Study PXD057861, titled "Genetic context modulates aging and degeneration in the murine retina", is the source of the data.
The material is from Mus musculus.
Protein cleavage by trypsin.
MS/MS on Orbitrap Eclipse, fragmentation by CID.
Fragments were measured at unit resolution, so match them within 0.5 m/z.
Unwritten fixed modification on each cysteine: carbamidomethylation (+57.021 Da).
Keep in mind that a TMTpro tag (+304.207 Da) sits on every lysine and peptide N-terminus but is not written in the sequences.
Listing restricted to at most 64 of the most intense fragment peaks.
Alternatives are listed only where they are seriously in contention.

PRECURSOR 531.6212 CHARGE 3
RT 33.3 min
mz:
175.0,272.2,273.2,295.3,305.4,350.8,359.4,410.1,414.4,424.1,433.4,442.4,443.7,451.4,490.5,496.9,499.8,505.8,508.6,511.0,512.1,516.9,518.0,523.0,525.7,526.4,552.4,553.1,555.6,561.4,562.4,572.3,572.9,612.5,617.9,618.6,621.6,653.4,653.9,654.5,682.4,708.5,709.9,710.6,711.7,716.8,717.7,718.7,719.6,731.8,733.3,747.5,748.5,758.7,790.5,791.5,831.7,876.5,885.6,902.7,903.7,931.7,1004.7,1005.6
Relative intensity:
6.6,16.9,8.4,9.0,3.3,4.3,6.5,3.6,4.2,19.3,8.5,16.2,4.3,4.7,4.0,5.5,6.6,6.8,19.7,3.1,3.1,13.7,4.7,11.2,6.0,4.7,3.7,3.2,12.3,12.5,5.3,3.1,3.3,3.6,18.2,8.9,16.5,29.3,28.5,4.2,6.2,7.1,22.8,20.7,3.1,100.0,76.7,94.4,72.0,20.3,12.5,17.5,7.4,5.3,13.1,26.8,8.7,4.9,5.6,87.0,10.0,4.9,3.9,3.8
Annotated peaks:
| m/z | ion |
|---|---|
| 490.5 | y4 |
| 561.4 | y5 +A |
| 747.5 | y7 +GE |
| 876.5 | y8 +E |
| 1004.7 | y9 +Q |
| 433.4 | b1 +Q |
| 295.3 | b2²⁺ +R |
| 424.1 | b4²⁺ +QE |
| 516.9 | b6²⁺ +GE |
| 552.4 | b7²⁺ +A |
| 617.9 | b8²⁺ +M |
| 653.4 | b9²⁺ +A |
| 709.9 | b10²⁺ +L |
| 562.4 | y5+i |
| 748.5 | y7+i |
Peptide candidates:
  QRQEGEAMALR | confident
PTMs: only the fixed ones
Theoretical neutral mass: 1591.8425 Da
Backbone bonds with an ion: 9 of 10
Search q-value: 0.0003
Residues the ladder does not order: G5-E6